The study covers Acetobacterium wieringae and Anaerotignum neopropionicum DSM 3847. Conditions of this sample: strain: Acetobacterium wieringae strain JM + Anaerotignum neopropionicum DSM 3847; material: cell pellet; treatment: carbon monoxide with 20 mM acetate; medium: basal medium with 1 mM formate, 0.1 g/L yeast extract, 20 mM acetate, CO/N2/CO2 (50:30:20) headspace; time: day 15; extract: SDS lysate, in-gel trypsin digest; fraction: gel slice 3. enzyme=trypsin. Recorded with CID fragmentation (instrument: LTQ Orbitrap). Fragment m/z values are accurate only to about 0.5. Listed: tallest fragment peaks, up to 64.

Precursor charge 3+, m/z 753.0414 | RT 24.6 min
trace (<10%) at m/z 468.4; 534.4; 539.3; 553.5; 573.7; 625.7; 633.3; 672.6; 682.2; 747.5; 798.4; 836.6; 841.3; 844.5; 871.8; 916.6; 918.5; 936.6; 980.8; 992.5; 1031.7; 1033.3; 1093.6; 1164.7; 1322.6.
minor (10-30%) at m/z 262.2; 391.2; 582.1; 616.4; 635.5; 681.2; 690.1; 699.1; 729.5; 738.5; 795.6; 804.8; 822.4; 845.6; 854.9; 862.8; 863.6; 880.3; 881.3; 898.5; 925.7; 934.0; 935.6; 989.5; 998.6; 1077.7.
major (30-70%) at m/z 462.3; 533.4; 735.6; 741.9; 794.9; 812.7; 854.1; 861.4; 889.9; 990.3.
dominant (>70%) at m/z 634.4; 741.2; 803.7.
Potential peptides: {"LEHTINNLGTSSENLTAAESR": 0.99}
Formula: C92H153N29O37 | Mass error: +1.8 ppm | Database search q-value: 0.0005 | Neutral mass: 2256.102 Da | Residues whose order the peaks leave open: L1-E2, H3-N7, S20-R21
What each peak is: 262.2 [y2], 391.2 [y3], 462.3 [y4], 468.4 [b8^2], 533.4 [y5], 534.4 [y5 isotope], 539.3 [y10^2], 573.7 [y11-H2O^2], 582.1 [b11-H2O^2], 616.4 [y6-H2O], 633.3 [y12^2], 634.4 [y6 or b12^2], 672.6 [y19^3], 690.1 [b13-H2O^2], 699.1 [b13^2], 747.5 [y7], 803.7 [b15-H2O^2], 812.7 [b15^2], 822.4 [b7], 844.5 [y8-NH3], 854.1 [b16-H2O^2], 861.4 [y8], 862.8 [b16^2], 898.5 [b17^2], 918.5 [b8-NH3], 934.0 [b18^2], 935.6 [b8], 936.6 [b8 isotope], 989.5 [b19-H2O^2], 990.3 [y9], 992.5 [b9], 998.6 [b19^2], 1077.7 [y10], 1093.6 [b10], 1164.7 [y11], 1322.6 [y13]